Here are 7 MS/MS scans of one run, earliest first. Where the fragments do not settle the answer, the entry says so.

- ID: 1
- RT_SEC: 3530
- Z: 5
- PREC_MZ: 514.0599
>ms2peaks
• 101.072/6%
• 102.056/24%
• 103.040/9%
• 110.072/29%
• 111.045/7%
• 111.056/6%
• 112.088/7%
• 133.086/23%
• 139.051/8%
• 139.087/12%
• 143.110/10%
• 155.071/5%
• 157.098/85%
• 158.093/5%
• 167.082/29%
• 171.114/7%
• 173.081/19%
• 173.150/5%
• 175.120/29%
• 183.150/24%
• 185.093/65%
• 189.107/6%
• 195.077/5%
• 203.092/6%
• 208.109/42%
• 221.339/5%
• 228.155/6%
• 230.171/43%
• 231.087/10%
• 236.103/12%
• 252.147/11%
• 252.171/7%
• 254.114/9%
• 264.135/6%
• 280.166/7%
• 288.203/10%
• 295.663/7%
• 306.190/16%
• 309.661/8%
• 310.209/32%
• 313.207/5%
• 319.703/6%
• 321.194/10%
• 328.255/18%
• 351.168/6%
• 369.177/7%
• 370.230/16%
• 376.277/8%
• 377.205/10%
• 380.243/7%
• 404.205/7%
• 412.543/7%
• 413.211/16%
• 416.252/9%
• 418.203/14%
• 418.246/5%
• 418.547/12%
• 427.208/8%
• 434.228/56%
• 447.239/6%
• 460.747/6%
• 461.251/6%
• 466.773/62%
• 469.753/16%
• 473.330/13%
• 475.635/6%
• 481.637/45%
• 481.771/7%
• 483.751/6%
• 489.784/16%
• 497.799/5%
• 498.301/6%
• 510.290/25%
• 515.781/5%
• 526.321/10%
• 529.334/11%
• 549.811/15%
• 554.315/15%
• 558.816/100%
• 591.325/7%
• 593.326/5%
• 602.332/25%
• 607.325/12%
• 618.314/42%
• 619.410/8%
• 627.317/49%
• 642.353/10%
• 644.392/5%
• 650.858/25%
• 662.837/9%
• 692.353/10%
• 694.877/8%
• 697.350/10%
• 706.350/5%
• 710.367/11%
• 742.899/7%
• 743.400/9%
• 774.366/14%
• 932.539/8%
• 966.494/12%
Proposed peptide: (tmt)-M(ox)GPSSS(ph)PIPSPSPSPTDSK(tmt)R (leaning, 80%); or (tmt)-M(ox)GPSS(ph)SPIPSPSPSPTDSK(tmt)R (doubtful, 10%); or (tmt)-M(ox)GPSSSPIPS(ph)PSPSPTDSK(tmt)R (doubtful, 5%)
The doubt is over which residue is modified.
Peak labels (top candidate): 175.12 = y(1)+, 619.41 = y(3)+, 310.21 = y(3)++, 418.25 = y(5)++, 932.54 = y(6)+, 466.77 = y(6)++, 510.29 = y(7)++, 558.82 = y(8)++, 602.33 = y(9)++, 650.86 = y(10)++, 742.90 = y(12)++, 377.21 = b(1)+, 434.23 = b(2)+, 618.31 = b(4)+, 158.09 = y(1)-NH3+, 549.81 = y(8)-H2O++, 593.33 = y(9)-H2O++, 370.23 = b(2)-CH4SO+, 554.32 = b(4)-CH4SO+, 774.37 = b(6)-H3PO4+, 369.18 = PSPS internal, 112.09 = immonium R-NH3, 230.17 = intact tag, 743.40 = y(12)++ isotope

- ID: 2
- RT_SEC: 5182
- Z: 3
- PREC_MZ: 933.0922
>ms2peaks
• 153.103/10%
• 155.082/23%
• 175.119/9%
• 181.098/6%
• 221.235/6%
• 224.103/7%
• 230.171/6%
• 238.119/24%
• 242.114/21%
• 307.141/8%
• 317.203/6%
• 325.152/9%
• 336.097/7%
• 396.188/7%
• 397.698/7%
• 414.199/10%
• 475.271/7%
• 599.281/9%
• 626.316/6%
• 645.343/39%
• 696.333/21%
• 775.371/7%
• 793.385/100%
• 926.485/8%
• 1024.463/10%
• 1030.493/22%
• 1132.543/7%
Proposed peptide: (tmt)-SGTST(ph)PTTPGSTAITPGT(ph)PPSYSSR (tentative, 40%); or (tmt)-SGTS(ph)TPTTPGSTAITPGT(ph)PPSYSSR (doubtful, 25%)
The doubt is over which residue is modified.
Peak labels (top candidate): 175.12 = y(1)+, 599.28 = y(5)+, 696.33 = y(6)+, 793.39 = y(7)+, 317.20 = b(1)+, 475.27 = b(3)+, 775.37 = y(7)-H2O+, 1030.49 = y(10)-H3PO4+, 645.34 = b(5)-H3PO4+, 1024.46 = b(8)-H2O+, 155.08 = PG internal, 224.10 = PGS-H2O internal, 242.11 = PGS internal, 336.10 = PGT(ph) internal, 414.20 = PGSTA internal, 230.17 = intact tag

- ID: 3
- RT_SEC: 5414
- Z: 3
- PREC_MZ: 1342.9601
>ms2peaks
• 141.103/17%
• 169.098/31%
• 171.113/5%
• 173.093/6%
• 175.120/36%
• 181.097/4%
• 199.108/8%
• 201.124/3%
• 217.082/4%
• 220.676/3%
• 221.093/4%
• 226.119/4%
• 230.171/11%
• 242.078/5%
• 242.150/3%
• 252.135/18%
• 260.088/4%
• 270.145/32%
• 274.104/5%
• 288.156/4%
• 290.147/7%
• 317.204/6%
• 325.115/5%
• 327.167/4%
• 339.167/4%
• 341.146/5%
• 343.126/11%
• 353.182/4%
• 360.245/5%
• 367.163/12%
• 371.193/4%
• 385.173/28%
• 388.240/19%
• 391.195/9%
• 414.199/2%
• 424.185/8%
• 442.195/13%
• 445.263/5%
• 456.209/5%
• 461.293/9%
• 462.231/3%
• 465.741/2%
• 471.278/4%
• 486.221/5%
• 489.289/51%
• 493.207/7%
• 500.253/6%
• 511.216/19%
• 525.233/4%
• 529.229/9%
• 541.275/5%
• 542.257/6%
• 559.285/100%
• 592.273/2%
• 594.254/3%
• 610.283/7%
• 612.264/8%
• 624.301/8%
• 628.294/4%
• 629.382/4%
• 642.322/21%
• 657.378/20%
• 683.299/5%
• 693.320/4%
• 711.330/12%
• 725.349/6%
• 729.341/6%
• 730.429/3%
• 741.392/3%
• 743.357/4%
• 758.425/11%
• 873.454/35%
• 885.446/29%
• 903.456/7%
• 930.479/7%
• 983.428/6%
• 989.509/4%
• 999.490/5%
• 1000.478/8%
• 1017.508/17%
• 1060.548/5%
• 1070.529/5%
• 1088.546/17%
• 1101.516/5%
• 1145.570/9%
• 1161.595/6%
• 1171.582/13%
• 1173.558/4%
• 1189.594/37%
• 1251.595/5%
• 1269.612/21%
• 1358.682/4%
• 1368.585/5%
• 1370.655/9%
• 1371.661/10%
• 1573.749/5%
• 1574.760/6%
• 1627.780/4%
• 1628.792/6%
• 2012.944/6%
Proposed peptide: (tmt)-SATPATDGSATPATDGSVTPATDGSITPATDGSVT(ph)PATDR (confident, 98%)
Error: +3.9 ppm; Share of listed intensity explained: 76%; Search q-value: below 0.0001
Peak labels: 175.12 = y(1)+, 290.15 = y(2)+, 391.20 = y(3)+, 462.23 = y(4)+, 559.29 = y(5)+, 983.43 = y(9)+, 317.20 = b(1)+, 388.24 = b(2)+, 489.29 = b(3)+, 657.38 = b(5)+, 758.43 = b(6)+, 873.45 = b(7)+, 930.48 = b(8)+, 1017.51 = b(9)+, 1088.55 = b(10)+, 1189.59 = b(11)+, 1573.75 = b(15)+, 541.28 = y(5)-H2O+, 542.26 = y(5)-NH3+, 642.32 = y(6)-H3PO4+, 741.39 = y(7)-H3PO4+, 885.45 = y(9)-H3PO4+, 1000.48 = y(10)-H3PO4+, 1101.52 = y(11)-H3PO4+, 1269.61 = y(13)-H3PO4+, 1370.66 = y(14)-H3PO4+, 471.28 = b(3)-H2O+, 999.49 = b(9)-H2O+, 1070.53 = b(10)-H2O+, 1171.58 = b(11)-H2O+, 360.25 = a(2)+, 461.29 = a(3)+, 629.38 = a(5)+, 730.43 = a(6)+, 989.51 = a(9)+, 1060.55 = a(10)+, 1161.60 = a(11)+, 141.10 = PA-CO internal, 169.10 = PA internal, 171.11 = TP-CO internal, 173.09 = AT internal, 181.10 = TP-H2O internal, 199.11 = TP internal, 201.12 = VT internal, 217.08 = TD internal, 242.08 = DGS-H2O internal, 252.14 = ATP-H2O internal, 260.09 = DGS internal, 270.15 = ATP internal, 274.10 = TDG internal, 288.16 = SVT internal, 371.19 = TPAT internal, 385.17 = PATD internal, 442.20 = PATDG internal, 529.23 = PATDGS internal, 230.17 = intact tag, 1371.66 = y(14)-H3PO4+ isotope, 1574.76 = b(15)+ isotope

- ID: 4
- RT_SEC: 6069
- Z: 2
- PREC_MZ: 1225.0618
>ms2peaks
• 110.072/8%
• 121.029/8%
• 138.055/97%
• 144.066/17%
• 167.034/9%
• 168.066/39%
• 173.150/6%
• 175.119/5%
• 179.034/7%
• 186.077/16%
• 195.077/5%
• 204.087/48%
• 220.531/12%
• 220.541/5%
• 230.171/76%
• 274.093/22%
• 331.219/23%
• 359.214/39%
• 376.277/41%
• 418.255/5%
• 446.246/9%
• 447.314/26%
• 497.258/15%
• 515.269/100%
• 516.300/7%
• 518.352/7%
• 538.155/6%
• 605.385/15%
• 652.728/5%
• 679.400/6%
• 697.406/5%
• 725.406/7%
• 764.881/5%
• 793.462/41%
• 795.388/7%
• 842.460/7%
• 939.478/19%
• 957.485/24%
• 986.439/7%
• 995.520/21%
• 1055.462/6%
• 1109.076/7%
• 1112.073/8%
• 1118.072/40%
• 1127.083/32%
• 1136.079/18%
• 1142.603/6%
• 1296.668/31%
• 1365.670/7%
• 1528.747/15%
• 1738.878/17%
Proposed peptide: (tmt)-ESS(ph)PLYS(ph)PGFSDSTSAAK(tmt) (confident, 99%)
Error: +7.6 ppm; Share of listed intensity explained: 49%; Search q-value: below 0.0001
Peak labels: 376.28 = y(1)+, 447.31 = y(2)+, 518.35 = y(3)+, 605.39 = y(4)+, 793.46 = y(6)+, 995.52 = y(8)+, 1142.60 = y(9)+, 1296.67 = y(11)+, 359.21 = b(1)+, 446.25 = b(2)+, 986.44 = b(6)+, 1528.75 = y(13)-H3PO4+, 764.88 = y(13)-H3PO4++, 1738.88 = y(15)-H3PO4+, 515.27 = b(3)-H3PO4+, 725.41 = b(5)-H3PO4+, 1055.46 = b(7)-H3PO4+, 331.22 = a(1)+, 418.26 = a(2)+, 230.17 = intact tag

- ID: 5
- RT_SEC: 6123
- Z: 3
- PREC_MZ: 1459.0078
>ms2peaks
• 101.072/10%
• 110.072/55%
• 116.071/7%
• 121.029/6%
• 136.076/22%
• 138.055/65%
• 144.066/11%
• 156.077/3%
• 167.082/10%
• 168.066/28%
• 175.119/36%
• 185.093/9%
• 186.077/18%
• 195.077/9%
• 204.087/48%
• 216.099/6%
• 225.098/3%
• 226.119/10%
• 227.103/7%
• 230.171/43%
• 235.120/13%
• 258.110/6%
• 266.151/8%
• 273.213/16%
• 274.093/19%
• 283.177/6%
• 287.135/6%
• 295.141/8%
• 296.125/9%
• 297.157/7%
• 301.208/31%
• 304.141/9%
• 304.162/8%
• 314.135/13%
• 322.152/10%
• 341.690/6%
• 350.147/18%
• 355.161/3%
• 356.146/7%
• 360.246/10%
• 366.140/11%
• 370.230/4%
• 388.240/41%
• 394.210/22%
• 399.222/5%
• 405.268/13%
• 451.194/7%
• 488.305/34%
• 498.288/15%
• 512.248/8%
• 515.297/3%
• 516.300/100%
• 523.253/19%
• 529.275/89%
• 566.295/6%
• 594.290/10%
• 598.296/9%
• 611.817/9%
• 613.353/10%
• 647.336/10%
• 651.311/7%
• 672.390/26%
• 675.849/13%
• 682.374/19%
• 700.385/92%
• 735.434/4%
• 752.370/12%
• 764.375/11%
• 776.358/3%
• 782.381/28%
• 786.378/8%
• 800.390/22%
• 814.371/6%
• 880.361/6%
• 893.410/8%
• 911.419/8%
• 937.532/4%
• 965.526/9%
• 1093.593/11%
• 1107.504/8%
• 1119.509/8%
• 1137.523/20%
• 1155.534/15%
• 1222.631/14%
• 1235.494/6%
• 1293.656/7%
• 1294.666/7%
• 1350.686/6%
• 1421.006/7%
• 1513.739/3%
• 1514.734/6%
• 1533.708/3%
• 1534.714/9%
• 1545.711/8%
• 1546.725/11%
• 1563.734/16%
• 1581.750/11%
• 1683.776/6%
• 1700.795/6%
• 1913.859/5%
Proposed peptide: (tmt)-ASQPSPPAQEAGYSTLAQSYTPDHPSELPEEPSS(ph)PQER (fairly confident, 95%)
Error: +4.8 ppm; Share of listed intensity explained: 68%
Peak labels: 175.12 = y(1)+, 304.16 = y(2)+, 529.28 = y(4)+, 880.36 = y(7)+, 1235.49 = y(10)+, 301.21 = b(1)+, 388.24 = b(2)+, 516.30 = b(3)+, 613.35 = b(4)+, 700.39 = b(5)+, 965.53 = b(8)+, 1093.59 = b(9)+, 1222.63 = b(10)+, 1293.66 = b(11)+, 1350.69 = b(12)+, 287.14 = y(2)-NH3+, 512.25 = y(4)-NH3+, 598.30 = y(5)-H3PO4+, 782.38 = y(7)-H3PO4+, 911.42 = y(8)-H3PO4+, 1137.52 = y(10)-H3PO4+, 1563.73 = y(14)-H3PO4+, 1700.80 = y(15)-H3PO4+, 370.23 = b(2)-H2O+, 498.29 = b(3)-H2O+, 682.37 = b(5)-H2O+, 273.21 = a(1)+, 360.25 = a(2)+, 488.31 = a(3)+, 672.39 = a(5)+, 937.53 = a(8)+, 167.08 = PS-H2O internal, 185.09 = PS internal, 216.10 = SQ internal, 226.12 = QP internal, 227.10 = PE internal, 235.12 = HP internal, 258.11 = QE internal, 266.15 = PPA internal, 296.13 = TPD-H2O internal, 297.16 = PAQ internal, 304.14 = HPS-H2O internal, 314.14 = TPD internal, 322.15 = HPS internal, 350.15 = PDH internal, 355.16 = PQE internal, 356.15 = PEE internal, 394.21 = PPAQ internal, 451.19 = TPDH internal, 523.25 = PPAQE internal, 594.29 = PPAQEA internal, 101.07 = immonium Q, 110.07 = immonium H, 136.08 = immonium Y, 230.17 = intact tag, 1294.67 = b(11)+ isotope

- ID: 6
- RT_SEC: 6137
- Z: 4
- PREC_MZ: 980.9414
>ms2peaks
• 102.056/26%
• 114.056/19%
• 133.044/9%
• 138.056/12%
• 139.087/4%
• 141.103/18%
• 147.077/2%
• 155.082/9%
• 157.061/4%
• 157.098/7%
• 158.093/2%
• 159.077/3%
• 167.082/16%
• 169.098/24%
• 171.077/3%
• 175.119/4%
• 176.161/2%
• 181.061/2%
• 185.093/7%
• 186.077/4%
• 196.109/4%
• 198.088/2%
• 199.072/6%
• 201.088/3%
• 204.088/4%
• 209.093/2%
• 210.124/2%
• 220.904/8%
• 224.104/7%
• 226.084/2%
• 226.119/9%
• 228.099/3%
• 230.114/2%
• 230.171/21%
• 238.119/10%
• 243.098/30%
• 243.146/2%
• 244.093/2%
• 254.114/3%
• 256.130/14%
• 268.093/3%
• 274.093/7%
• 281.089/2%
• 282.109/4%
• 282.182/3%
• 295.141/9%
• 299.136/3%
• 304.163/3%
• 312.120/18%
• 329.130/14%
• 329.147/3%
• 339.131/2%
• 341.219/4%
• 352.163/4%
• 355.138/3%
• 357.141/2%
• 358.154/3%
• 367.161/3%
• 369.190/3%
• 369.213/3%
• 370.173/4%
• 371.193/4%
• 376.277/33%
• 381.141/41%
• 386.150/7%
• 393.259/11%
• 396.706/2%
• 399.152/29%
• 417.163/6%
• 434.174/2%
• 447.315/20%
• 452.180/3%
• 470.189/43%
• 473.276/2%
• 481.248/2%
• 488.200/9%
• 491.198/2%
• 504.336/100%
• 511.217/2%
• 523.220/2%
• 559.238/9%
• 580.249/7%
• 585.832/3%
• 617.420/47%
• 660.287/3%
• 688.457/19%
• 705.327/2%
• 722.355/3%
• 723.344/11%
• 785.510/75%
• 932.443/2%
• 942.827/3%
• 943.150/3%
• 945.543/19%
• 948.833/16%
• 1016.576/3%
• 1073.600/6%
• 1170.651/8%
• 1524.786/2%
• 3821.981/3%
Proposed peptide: (ac)-AESSAATQS(ph)PSVSSSSSGAEPSALGGGGGS(ph)PGAC(cam)PALGAK(tmt) (tentative, 45%); or (ac)-AESSAATQS(ph)PSVSSSSSGAEPS(ph)ALGGGGGSPGAC(cam)PALGAK(tmt) (doubtful, 5%); or (ac)-AESSAATQS(ph)PSVS(ph)SSSSGAEPSALGGGGGSPGAC(cam)PALGAK(tmt) (doubtful, 5%)
The doubt is over which residue is modified.
Peak labels (top candidate): 376.28 = y(1)+, 447.32 = y(2)+, 504.34 = y(3)+, 617.42 = y(4)+, 688.46 = y(5)+, 785.51 = y(6)+, 393.26 = y(6)++, 945.54 = y(7)+, 473.28 = y(7)++, 1016.58 = y(8)+, 1073.60 = y(9)+, 1170.65 = y(10)+, 585.83 = y(10)++, 114.06 = b(1)+, 243.10 = b(2)+, 417.16 = b(4)+, 488.20 = b(5)+, 559.24 = b(6)+, 660.29 = b(7)+, 1524.79 = y(16)-H3PO4+, 312.12 = b(3)-H2O+, 399.15 = b(4)-H2O+, 470.19 = b(5)-H2O+, 141.10 = PA-CO internal, 155.08 = PG internal, 157.10 = PS-CO internal, 159.08 = SA internal, 167.08 = PS-H2O internal, 169.10 = PA internal, 185.09 = PS internal, 201.09 = AE internal, 226.12 = PGA internal, 230.11 = TQ internal, 238.12 = PSA-H2O internal, 256.13 = PSA internal, 282.18 = PAL internal, 329.13 = AC(cam)P internal, 369.21 = PSAL internal, 371.19 = PSVS internal, 386.15 = PGAC(cam) internal, 102.06 = immonium E, 133.04 = immonium C(cam), 230.17 = intact tag

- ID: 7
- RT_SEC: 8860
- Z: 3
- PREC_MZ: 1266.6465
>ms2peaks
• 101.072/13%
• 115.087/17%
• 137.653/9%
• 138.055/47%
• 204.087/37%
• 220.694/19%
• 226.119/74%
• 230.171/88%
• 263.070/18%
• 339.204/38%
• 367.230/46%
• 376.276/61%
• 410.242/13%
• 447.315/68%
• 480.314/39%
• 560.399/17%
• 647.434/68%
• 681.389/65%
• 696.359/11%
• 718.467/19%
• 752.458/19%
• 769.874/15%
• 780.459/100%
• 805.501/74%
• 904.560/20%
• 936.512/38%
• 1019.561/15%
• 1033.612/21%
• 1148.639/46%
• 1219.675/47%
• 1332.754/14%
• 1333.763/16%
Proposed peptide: (tmt)-HLSNVSSTGSIDM(ox)VDS(ph)PQLATLADEVSASLAK(tmt) (tentative, 60%); or (tmt)-HLSNVSSTGS(ph)IDM(ox)VDSPQLATLADEVSASLAK(tmt) (doubtful, 10%); or (tmt)-HLSNVSS(ph)TGSIDM(ox)VDSPQLATLADEVSASLAK(tmt) (doubtful, 5%); or (tmt)-HLSNVSSTGSIDM(ox)VDSPQLAT(ph)LADEVSASLAK(tmt) (doubtful, 5%)
The doubt is over which residue is modified.
Peak labels (top candidate): 376.28 = y(1)+, 447.32 = y(2)+, 560.40 = y(3)+, 647.43 = y(4)+, 718.47 = y(5)+, 805.50 = y(6)+, 904.56 = y(7)+, 1033.61 = y(8)+, 1148.64 = y(9)+, 1219.68 = y(10)+, 1332.75 = y(11)+, 367.23 = b(1)+, 480.31 = b(2)+, 681.39 = b(4)+, 780.46 = b(5)+, 936.51 = b(7)-H2O+, 752.46 = a(5)+, 226.12 = PQ internal, 263.07 = DM(ox) internal, 339.20 = PQL internal, 410.24 = PQLA internal, 101.07 = immonium Q, 230.17 = intact tag, 1333.76 = y(11)+ isotope

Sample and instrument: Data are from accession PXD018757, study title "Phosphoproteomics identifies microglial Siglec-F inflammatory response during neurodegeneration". Sample: Mus musculus. The sample: method: TMT labelled, phosphopeptide enrichment, LC-MS/MS. Digestion was done with trypsin. The technique used to fragment the peptides was HCD.